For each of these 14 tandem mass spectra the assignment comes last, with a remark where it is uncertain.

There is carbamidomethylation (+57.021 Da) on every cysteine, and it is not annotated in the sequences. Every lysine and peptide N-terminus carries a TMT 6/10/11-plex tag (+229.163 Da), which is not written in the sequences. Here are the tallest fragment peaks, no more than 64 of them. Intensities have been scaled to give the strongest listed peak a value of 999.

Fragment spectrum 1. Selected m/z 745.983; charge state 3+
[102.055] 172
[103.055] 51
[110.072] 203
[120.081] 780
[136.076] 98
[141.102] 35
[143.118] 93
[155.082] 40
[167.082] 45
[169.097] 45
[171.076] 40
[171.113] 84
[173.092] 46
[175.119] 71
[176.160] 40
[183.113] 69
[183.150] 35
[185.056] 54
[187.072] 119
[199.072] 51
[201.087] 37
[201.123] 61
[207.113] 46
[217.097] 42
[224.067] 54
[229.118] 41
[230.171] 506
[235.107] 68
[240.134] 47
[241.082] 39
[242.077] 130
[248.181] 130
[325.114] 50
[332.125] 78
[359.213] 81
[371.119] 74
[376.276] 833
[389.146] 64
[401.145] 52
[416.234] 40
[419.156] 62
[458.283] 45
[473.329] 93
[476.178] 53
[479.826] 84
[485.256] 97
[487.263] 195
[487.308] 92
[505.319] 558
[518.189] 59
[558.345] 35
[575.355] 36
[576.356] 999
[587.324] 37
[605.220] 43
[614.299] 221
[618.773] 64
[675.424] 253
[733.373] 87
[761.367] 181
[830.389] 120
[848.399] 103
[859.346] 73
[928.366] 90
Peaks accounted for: 376.28 (y1), 505.32 (y2), 576.36 (y3), 675.42 (y4), 359.21 (b1), 416.23 (b2), 859.35 (b5), 487.31 (y2-H2O), 558.35 (y3-H2O), 485.26 (b3-H3PO4), 614.30 (b4-H3PO4), 761.37 (b5-H3PO4), 848.40 (b6-H3PO4), 928.37 (b6-H2O), 143.12 (VA-CO internal), 171.11 (VA internal), 173.09 (AE-CO internal), 187.07 (GE internal), 201.09 (AE internal), 201.12 (EV-CO internal), 207.11 (FS-CO internal), 217.10 (FS-H2O internal), 229.12 (EV internal), 235.11 (FS internal), 102.06 (imm E), 120.08 (imm F), 230.17 (tag ion)
Putative IDs: {"EGS(ph)EFSFS(ph)DGEVAEK": "80%", "EGS(ph)EFS(ph)FSDGEVAEK": "10%"}
Same sequence; the site is what is uncertain.

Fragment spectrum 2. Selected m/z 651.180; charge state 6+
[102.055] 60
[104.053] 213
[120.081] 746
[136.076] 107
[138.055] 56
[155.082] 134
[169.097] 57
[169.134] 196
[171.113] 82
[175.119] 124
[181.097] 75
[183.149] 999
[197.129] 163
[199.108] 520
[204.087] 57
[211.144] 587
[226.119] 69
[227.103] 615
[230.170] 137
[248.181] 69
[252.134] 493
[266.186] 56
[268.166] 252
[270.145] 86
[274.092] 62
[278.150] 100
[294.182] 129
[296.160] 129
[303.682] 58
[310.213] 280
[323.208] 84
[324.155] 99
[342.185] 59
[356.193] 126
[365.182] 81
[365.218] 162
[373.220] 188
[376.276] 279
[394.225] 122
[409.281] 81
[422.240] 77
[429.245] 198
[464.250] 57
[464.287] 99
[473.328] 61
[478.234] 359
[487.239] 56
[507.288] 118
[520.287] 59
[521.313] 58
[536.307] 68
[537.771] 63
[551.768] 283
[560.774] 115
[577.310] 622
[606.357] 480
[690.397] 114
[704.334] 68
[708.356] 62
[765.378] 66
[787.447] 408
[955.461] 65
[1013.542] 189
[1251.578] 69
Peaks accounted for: nothing assigned
Putative IDs: unassigned

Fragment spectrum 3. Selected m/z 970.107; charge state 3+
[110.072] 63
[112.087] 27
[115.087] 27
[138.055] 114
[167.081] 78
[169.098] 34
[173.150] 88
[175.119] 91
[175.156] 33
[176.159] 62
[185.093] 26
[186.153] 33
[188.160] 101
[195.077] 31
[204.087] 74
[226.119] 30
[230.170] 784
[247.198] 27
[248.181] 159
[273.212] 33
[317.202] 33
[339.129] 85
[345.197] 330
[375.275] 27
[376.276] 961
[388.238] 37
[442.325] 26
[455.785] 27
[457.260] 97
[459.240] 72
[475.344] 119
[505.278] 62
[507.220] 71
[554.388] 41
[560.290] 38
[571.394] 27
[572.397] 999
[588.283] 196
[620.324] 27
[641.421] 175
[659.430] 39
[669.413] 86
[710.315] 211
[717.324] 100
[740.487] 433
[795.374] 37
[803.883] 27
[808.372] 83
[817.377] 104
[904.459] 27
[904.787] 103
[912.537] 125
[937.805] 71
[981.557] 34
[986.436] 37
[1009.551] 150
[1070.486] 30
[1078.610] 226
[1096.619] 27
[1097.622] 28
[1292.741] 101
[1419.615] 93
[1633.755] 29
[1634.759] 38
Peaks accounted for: 376.28 (y1), 475.34 (y2), 572.40 (y3), 345.20 (b1), 459.24 (b2), 588.28 (b3), 717.32 (b4), 1419.62 (b10), 710.32 (b10++), 554.39 (y3-H2O), 641.42 (y4-H3PO4), 740.49 (y5-H3PO4), 912.54 (y7-H3PO4), 1096.62 (y9-H3PO4), 808.37 (b12-H3PO4++), 986.44 (b16-H3PO4++), 317.20 (a1), 560.29 (a3), 167.08 (PS-H2O internal), 185.09 (PS internal), 112.09 (imm R-NH3), 230.17 (tag ion), 1097.62 (y9-H3PO4 isotope)
Putative IDs: {"DNEEREQSSDLT(ph)PSGDVS(ph)PVK with an M+1 precursor": "75%", "DNEEREQSSDLTPS(ph)GDVS(ph)PVK with an M+1 precursor": "20%"}
Same sequence; the site is what is uncertain.

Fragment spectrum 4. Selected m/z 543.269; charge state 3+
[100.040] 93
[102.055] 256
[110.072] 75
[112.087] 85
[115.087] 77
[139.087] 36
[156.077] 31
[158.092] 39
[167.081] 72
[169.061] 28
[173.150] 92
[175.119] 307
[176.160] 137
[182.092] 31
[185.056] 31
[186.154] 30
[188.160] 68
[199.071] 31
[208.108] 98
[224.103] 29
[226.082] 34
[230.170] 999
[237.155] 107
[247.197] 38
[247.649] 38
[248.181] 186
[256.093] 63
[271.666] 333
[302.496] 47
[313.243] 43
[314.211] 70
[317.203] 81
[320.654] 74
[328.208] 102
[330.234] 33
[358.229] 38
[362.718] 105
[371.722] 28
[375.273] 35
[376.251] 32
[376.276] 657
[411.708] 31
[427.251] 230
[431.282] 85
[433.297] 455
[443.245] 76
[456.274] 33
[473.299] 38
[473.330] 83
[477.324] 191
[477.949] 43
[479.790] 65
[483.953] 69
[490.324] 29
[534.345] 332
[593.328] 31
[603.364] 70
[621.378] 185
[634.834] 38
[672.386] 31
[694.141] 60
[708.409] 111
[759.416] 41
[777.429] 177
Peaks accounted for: 376.28 (y1), 477.32 (y2), 534.35 (y3), 621.38 (y4), 708.41 (y5), 317.20 (b1), 473.30 (b2), 237.16 (b2++), 320.65 (b3++), 603.36 (y4-H2O), 777.43 (y6-H3PO4), 456.27 (b2-NH3), 271.67 (b3-H3PO4++), 328.21 (b4-H3PO4++), 411.71 (b5-H3PO4++), 112.09 (imm R-NH3), 230.17 (tag ion)
Putative IDs: {"SRS(ph)LS(ph)SSGTK": "80%", "SRS(ph)LSS(ph)SGTK": "15%"}
Same sequence; the site is what is uncertain.

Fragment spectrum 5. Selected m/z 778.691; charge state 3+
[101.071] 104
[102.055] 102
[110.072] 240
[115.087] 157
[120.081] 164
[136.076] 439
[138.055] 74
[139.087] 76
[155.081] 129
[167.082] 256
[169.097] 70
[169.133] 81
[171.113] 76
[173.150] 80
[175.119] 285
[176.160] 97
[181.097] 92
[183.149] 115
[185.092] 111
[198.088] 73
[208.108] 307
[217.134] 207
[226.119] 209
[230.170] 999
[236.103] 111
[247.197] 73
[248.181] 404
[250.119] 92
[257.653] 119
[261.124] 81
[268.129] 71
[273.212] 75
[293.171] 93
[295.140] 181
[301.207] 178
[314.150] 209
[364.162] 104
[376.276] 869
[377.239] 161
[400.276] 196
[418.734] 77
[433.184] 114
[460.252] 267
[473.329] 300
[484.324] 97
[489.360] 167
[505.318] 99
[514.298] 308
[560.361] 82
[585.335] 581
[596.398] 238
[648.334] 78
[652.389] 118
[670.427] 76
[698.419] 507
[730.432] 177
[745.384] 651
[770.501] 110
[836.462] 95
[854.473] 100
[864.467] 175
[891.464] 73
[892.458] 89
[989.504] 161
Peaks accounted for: nothing assigned
Putative IDs: not identified

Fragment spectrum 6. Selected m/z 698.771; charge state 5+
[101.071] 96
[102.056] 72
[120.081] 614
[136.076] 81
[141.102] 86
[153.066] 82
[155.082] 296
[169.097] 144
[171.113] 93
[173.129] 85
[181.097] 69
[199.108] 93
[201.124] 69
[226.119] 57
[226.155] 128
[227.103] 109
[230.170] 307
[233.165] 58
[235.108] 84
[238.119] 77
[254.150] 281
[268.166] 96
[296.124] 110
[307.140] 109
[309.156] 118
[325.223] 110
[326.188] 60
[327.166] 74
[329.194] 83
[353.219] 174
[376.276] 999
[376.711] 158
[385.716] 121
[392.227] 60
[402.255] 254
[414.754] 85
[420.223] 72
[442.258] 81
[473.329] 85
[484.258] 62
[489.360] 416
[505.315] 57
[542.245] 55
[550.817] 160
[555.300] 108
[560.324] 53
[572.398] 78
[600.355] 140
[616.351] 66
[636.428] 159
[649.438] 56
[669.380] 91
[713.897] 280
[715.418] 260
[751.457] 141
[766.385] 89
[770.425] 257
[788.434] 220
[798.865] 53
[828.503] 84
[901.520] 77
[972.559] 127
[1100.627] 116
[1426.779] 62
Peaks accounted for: nothing assigned
Putative IDs: unknown

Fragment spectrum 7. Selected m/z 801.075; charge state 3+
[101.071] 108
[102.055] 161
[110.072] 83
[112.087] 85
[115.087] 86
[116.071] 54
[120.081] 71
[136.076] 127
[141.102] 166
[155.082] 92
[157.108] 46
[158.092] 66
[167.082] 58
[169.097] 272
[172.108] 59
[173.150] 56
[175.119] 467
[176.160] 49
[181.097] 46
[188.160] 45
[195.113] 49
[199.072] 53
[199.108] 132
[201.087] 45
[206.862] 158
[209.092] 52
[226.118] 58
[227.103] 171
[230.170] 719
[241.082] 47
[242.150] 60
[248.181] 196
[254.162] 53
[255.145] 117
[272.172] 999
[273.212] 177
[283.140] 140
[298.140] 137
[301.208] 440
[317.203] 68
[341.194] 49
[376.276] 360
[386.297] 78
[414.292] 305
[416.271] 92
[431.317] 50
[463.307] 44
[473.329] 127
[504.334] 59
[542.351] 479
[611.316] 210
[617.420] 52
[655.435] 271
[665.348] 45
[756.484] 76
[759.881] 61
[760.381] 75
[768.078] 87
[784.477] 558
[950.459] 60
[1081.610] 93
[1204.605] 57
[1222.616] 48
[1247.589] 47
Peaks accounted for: 175.12 (y1), 272.17 (y2), 301.21 (b1), 414.29 (b2), 542.35 (b3), 655.44 (b4), 784.48 (b5), 1081.61 (b8), 157.11 (y1-H2O), 158.09 (y1-NH3), 254.16 (y2-H2O), 255.15 (y2-NH3), 341.19 (y3-H3PO4), 611.32 (y11-H3PO4++), 759.88 (y14-H3PO4++), 273.21 (a1), 386.30 (a2), 756.48 (a5), 768.08 (precursor-H3PO4+++), 141.10 (PA-CO internal), 155.08 (PG internal), 169.10 (PA internal), 199.11 (EP-CO internal), 201.09 (AE internal), 209.09 (EP-H2O internal), 227.10 (EP internal), 242.15 (IQ internal), 283.14 (PGQ internal), 298.14 (EPA internal), 101.07 (imm Q), 102.06 (imm E), 112.09 (imm R-NH3), 230.17 (tag ion), 760.38 (y14-H3PO4++ isotope)
Putative IDs: {"AIQLEPAEPGQAWGRQS(ph)PR with an M+1 precursor": "99%"}
Residues the ladder does not order: P6-E8, P9-S17

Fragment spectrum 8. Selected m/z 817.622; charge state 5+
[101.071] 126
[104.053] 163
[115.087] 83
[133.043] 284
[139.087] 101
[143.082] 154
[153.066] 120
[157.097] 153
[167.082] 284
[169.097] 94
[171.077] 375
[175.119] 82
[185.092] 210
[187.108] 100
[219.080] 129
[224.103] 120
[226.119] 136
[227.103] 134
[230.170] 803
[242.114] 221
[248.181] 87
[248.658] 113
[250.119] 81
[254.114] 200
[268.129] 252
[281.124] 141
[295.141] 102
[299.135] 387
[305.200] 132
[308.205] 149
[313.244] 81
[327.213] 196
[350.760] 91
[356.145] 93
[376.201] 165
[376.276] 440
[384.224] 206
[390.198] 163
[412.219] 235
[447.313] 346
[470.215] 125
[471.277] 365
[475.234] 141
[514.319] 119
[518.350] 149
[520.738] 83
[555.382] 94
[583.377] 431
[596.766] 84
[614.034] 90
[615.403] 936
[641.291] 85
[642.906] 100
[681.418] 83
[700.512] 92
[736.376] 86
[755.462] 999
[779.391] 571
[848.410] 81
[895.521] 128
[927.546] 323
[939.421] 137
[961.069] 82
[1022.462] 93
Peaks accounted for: nothing assigned
Putative IDs: unknown

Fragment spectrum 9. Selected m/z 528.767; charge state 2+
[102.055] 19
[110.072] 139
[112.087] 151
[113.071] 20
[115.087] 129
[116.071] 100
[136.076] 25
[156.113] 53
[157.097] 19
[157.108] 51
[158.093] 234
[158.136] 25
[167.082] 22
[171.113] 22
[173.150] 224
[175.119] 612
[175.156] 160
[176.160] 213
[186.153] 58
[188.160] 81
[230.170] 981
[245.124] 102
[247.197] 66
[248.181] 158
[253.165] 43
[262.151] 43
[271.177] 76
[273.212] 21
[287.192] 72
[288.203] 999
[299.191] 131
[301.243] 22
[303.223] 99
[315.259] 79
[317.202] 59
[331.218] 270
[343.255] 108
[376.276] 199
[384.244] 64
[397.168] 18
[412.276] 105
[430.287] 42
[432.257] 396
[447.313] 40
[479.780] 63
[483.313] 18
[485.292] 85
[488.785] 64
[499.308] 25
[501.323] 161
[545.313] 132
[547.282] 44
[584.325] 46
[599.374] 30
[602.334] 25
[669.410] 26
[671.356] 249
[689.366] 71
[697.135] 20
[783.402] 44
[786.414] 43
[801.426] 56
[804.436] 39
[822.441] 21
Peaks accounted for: 175.12 (y1), 262.15 (y2), 432.26 (y4), 547.28 (y5), 397.17 (b1), 157.11 (y1-H2O), 158.09 (y1-NH3), 245.12 (y2-NH3), 412.28 (b2-H3PO4), 584.33 (b4-H3PO4), 479.78 (precursor-H3PO4++), 112.09 (imm R-NH3), 230.17 (tag ion)
Putative IDs: {"S(ph)LDGLSR": "85%"}
Residues the ladder does not order: G4-L5

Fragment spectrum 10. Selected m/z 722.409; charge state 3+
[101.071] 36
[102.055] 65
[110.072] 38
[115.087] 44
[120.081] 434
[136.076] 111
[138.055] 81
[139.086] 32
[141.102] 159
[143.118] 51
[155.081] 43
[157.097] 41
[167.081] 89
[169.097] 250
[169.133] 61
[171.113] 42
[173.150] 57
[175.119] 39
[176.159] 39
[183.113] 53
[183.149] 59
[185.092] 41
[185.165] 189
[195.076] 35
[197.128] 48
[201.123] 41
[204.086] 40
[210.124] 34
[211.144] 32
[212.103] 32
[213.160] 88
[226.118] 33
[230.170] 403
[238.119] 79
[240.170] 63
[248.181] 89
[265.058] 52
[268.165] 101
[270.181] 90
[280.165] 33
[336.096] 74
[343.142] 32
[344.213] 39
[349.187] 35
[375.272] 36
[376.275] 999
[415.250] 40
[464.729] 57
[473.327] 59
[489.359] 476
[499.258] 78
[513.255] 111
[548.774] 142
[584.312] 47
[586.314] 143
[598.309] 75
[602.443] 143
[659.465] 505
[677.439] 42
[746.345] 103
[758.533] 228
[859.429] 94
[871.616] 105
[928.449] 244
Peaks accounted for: 376.28 (y1), 489.36 (y2), 602.44 (y3), 659.47 (y4), 758.53 (y5), 871.62 (y6), 344.21 (b1), 415.25 (b2), 586.31 (b4), 746.35 (b5), 859.43 (b6), 928.45 (b7-H3PO4), 141.10 (PA-CO internal), 143.12 (AV-CO internal), 157.10 (VG internal), 169.10 (PA internal), 171.11 (AV internal), 185.17 (VI-CO internal), 213.16 (VI internal), 265.06 (S(ph)P internal), 268.17 (PAV internal), 270.18 (IVG internal), 336.10 (S(ph)PA internal), 230.17 (tag ion)
Putative IDs: {"NAGNCLS(ph)PAVIVGLLK with an M+1 precursor": "90%"}
Residues the ladder does not order: G3-N4, S7-V10

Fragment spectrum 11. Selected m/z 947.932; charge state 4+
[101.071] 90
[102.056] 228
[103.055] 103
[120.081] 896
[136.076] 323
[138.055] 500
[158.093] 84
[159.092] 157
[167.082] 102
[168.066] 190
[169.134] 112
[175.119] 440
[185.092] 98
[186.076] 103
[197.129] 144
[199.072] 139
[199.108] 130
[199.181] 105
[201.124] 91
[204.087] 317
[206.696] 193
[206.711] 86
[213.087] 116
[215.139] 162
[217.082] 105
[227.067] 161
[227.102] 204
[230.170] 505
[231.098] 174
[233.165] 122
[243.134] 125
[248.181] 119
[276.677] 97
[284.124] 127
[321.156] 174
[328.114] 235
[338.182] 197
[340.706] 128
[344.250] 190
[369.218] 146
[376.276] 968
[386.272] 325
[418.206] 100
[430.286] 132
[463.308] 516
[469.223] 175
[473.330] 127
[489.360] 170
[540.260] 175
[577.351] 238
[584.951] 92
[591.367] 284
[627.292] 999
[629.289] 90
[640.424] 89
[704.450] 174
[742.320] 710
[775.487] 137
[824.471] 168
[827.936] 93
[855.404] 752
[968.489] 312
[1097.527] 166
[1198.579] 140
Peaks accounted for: nothing assigned
Putative IDs: no peptide assigned

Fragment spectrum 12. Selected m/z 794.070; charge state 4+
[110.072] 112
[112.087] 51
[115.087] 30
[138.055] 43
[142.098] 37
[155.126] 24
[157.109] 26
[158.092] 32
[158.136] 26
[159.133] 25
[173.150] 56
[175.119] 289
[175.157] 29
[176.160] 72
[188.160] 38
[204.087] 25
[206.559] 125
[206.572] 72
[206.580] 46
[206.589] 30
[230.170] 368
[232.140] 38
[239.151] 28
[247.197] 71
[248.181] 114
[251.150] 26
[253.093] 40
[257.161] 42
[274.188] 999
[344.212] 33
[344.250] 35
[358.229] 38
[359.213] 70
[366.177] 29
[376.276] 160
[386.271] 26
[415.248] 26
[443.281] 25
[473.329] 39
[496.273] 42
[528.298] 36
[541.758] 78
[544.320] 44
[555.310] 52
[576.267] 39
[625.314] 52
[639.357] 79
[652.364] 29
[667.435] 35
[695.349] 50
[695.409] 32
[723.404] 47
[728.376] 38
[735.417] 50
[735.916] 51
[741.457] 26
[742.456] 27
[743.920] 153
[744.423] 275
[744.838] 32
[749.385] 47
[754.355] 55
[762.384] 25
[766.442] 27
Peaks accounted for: nothing assigned
Putative IDs: unknown

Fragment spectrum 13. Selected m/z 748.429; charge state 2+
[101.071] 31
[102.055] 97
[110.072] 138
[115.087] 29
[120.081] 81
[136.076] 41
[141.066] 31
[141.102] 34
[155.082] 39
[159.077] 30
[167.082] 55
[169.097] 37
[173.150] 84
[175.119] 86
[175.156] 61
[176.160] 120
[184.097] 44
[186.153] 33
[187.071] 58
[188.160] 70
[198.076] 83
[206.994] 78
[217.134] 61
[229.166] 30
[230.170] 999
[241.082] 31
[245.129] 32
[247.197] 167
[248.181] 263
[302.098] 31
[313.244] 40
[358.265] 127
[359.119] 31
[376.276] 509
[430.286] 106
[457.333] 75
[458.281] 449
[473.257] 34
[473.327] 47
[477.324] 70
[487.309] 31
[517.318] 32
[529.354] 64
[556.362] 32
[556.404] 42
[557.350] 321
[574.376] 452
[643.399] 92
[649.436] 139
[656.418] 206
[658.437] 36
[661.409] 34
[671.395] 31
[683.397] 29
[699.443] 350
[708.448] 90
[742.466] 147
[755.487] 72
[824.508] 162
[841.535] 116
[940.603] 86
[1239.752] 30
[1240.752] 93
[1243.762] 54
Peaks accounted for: nothing assigned
Putative IDs: no reliable match

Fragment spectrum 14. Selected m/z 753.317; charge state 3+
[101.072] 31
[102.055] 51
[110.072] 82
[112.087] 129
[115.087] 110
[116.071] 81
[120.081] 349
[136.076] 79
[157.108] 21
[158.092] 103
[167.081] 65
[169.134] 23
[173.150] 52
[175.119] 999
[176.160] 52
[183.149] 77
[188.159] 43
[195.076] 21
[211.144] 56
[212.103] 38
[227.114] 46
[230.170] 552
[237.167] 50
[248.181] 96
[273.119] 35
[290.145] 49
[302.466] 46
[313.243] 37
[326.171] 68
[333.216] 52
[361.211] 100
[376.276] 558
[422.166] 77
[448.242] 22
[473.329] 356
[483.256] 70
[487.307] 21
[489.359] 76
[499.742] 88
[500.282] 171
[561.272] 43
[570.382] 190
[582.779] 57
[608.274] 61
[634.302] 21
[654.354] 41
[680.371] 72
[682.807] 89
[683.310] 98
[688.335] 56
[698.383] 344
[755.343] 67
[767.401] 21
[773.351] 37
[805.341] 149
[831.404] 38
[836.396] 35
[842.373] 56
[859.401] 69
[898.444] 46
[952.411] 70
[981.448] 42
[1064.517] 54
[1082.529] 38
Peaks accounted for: 175.12 (y1), 290.15 (y2), 500.28 (y4), 698.38 (y6), 361.21 (b1), 448.24 (b2), 608.27 (b3), 755.34 (b4), 842.37 (b5), 499.74 (b6++), 157.11 (y1-H2O), 158.09 (y1-NH3), 273.12 (y2-NH3), 483.26 (y4-NH3), 680.37 (y6-H2O), 767.40 (y7-H3PO4), 898.44 (y8-H3PO4), 981.45 (b6-NH3), 582.78 (b8-H3PO4++), 333.22 (a1), 183.15 (PL-CO internal), 211.14 (PL internal), 326.17 (PLD internal), 112.09 (imm R-NH3), 120.08 (imm F), 230.17 (tag ion)
Putative IDs: {"MSCFSRPS(ph)MS(ph)PTPLDR": "90%", "MSCFS(ph)RPSMS(ph)PTPLDR": "5%"}
Same sequence; the site is what is uncertain.
Residues the ladder does not order: P7-S10, P11-T12, P13-L14

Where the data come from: Sample from Homo sapiens. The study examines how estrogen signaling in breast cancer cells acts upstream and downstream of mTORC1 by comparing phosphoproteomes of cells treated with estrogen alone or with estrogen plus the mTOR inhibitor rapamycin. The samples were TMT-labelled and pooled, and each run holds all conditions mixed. Cells digested with trypsin, TMT-labelled, phosphopeptide-enriched and fractionated; LC-MS/MS on a Q Exactive. Spectra from Q Exactive.